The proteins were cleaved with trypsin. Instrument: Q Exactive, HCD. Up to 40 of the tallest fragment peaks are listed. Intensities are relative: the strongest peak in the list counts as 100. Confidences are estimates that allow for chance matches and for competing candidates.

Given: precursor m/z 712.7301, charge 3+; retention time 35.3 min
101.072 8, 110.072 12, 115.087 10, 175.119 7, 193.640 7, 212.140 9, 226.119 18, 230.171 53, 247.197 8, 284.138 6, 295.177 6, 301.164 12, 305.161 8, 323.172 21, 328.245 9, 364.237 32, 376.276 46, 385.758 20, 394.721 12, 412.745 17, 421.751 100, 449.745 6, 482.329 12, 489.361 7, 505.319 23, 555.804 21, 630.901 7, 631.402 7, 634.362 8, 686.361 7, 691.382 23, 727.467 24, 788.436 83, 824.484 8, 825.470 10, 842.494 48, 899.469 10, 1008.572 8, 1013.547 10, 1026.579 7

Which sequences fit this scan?
(tmt)-RILDDPSPPQPGEEK(tmt), 99%

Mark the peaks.
mz,ion
421.751,b5^2+
788.436,y5
230.171,intact tag
842.494,b5
376.276,y1
364.237,b4^2+
727.467,b4
691.382,y4
505.319,y2
555.804,y8^2+
323.172,int(PPQ)
226.119,int(PQ)
412.745,b5-H2O^2+
394.721,y5^2+
482.329,b2-NH3
825.470,b5-NH3
899.469,y6-NH3
1013.547,y7
824.484,b5-H2O
634.362,y3
1008.572,b7-H2O
101.072,Imm-Q
193.640,b1^2+
1026.579,b7
449.745,y6-H2O^2+

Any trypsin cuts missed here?
1, C-terminal to R1.